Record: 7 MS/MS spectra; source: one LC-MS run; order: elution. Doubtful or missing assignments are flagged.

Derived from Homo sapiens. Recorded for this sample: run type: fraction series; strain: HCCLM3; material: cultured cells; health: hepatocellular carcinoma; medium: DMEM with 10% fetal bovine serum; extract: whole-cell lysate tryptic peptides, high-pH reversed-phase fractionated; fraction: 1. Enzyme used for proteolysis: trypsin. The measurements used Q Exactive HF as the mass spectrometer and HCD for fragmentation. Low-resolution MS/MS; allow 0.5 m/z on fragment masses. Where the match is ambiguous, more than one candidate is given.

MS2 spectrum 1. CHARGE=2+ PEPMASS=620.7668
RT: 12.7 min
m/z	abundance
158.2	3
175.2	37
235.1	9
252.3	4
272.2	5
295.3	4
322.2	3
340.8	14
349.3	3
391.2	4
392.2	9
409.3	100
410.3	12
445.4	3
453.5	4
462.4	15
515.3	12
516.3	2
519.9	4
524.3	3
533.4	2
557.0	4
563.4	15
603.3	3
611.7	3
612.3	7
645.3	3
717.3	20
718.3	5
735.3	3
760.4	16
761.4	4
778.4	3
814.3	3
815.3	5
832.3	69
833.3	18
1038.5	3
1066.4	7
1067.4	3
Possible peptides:
- DSDQDRDPHR - 99%
Molecular formula: C47H73N19O21
Backbone bonds with an ion: 7 of 9
Neutral mass: 1239.519 Da
Residues the ladder does not order: Q4-D5, P8-H9
Fragment assignments: 409.3 (y3); 832.3 (b7); 175.2 (y1); 717.3 (b6); 833.3 (b7 iso1); 462.4 (y7 2+); 563.4 (y9 2+); 340.8 (y5 2+); 410.3 (y3 iso1); 392.2 (y3-NH3); 1066.4 (b9); 718.3 (b6 iso1); 815.3 (b7-NH3); 519.9 (y8 2+); 295.3 (y2-NH3); 391.2 (y3-H2O); 1067.4 (b9 iso1); 524.3 (y4); 778.4 (y6-NH3); 158.2 (y1-NH3); 814.3 (b7-H2O)

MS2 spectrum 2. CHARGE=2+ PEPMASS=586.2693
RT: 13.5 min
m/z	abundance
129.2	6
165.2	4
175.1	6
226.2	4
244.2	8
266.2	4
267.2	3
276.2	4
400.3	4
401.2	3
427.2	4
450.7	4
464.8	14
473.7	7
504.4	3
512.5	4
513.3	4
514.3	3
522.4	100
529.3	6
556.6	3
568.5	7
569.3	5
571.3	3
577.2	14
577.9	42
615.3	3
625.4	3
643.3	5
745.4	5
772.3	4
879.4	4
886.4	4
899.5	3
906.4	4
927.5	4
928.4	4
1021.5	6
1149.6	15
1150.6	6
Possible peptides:
- FQESEERPK with a sodium ion in place of a proton (+21.982 Da); the site is not settled - 90%
Neutral mass: 1170.524 Da
Fragment assignments: 464.8 (b7 2+); 577.2 (precursor-H2O 2+); 244.2 (y2); 129.2 (y1-H2O); 529.3 (y4); 745.4 (y6); 643.3 (b5); 879.4 (y7-NH3); 772.3 (b6); 226.2 (y2-H2O); 928.4 (b7); 276.2 (b2); 400.3 (y3); 427.2 (b3); 625.4 (b5-H2O); 615.3 (a5)

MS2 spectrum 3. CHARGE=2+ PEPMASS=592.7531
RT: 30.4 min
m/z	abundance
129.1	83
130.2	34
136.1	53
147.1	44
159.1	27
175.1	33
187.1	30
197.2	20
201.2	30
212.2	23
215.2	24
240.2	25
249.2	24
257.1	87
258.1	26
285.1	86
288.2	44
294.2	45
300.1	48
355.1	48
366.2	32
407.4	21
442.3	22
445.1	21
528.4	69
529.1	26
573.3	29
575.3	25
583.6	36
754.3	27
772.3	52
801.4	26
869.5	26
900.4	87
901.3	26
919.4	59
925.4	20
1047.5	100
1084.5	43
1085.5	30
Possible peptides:
- HFVLDEC(cam)DK + a sodium ion in place of a proton (+21.982 Da) (site open) - 90%
Neutral mass: 1183.492 Da
Fragment assignments: 1047.5 (y8); 900.4 (y7); 257.1 (a2); 285.1 (b2); 129.1 (y1-H2O); 147.1 (y1); 583.6 (precursor-H2O 2+); 366.2 (b3-H2O); 573.3 (y4); 801.4 (y6); 249.2 (b4 2+)

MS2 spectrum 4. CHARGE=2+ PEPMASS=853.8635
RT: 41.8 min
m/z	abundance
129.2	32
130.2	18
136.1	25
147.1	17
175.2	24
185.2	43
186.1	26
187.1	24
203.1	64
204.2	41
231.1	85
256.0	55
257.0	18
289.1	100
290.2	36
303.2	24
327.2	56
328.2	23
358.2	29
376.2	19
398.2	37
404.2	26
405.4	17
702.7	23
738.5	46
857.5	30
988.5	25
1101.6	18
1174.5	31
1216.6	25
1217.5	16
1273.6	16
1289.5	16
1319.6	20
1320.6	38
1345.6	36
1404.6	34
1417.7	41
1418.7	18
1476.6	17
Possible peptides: no confident match
Neutral mass: 1705.712 Da

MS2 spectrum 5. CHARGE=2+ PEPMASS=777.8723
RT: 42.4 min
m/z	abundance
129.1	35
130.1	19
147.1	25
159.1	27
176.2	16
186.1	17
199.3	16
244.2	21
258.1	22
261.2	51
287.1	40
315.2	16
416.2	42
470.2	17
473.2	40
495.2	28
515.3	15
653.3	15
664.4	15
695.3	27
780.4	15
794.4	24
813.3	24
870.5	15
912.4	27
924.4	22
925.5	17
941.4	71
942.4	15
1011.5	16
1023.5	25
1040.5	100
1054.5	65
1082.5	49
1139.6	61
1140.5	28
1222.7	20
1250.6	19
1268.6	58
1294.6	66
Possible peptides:
- TGQEVVFVAEPDNK with a sodium ion in place of a proton (+21.982 Da) (unlocalised) - 90%
Neutral mass: 1553.730 Da
Fragment assignments: 1040.5 (y9); 941.4 (y8); 1294.6 (b12); 1139.6 (y10); 1268.6 (y11); 261.2 (y2); 416.2 (b4); 287.1 (b3); 129.1 (y1-H2O); 1140.5 (y10 iso1); 495.2 (y4); 695.3 (y6); 159.1 (b2); 1023.5 (y9-NH3); 147.1 (y1); 794.4 (y7); 924.4 (y8-NH3); 244.2 (y2-NH3); 1250.6 (y11-H2O); 925.5 (y8-NH3 iso1); 515.3 (b5); 942.4 (y8 iso1)

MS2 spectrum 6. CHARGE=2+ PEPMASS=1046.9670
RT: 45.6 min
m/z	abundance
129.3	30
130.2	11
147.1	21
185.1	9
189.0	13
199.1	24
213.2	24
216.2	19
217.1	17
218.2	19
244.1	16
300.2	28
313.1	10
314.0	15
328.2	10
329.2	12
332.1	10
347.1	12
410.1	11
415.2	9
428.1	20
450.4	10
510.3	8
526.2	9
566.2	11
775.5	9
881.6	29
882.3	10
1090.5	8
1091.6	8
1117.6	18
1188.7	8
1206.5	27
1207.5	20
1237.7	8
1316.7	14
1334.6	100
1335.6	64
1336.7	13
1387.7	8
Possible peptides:
- DTDPDSKPFSLQETYEAK plus a sodium ion in place of a proton (+21.982 Da), site not determined - 90%
Neutral mass: 2091.919 Da
Fragment assignments: 1334.6 (y11); 1335.6 (y11 iso1); 129.3 (y1-H2O); 881.6 (y15 2+); 199.1 (b2-H2O); 147.1 (y1); 218.2 (y2); 217.1 (b2); 314.0 (b3-H2O); 189.0 (a2); 347.1 (y3); 329.2 (y3-H2O); 332.1 (b3); 526.2 (b5-H2O); 775.5 (y13 2+); 1237.7 (y10); 510.3 (y4); 1090.5 (y9 or b10)

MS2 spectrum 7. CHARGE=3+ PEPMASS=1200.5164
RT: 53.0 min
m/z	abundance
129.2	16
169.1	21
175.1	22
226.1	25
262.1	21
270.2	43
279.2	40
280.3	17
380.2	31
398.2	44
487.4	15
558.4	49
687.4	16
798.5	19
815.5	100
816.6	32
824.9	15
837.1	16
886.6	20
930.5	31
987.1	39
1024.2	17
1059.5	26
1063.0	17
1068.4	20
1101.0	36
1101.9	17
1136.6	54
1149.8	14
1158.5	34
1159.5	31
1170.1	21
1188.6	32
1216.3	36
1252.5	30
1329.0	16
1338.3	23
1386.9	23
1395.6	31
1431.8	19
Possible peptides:
- KPATPAEDDEDDDIDLFGSDNEEEDKEAAQLR, carrying a sodium ion in place of a proton (+21.982 Da) at an undetermined site - 90%
Neutral mass: 3598.527 Da
Fragment assignments: 815.5 (y7); 558.4 (y5); 398.2 (b4); 270.2 (y2-H2O); 279.2 (b3-H2O); 1216.3 (y21 2+); 1158.5 (y20 2+); 1188.6 (y10); 816.6 (y7 iso1); 930.5 (y8); 380.2 (b4-H2O); 1395.6 (y24 2+); 1059.5 (y9); 226.1 (b2); 1338.3 (y23 2+); 175.1 (y1); 1068.4 (y28 3+); 1431.8 (y12); 798.5 (y7-NH3); 1329.0 (y23-H2O 2+); 687.4 (y6); 487.4 (y4)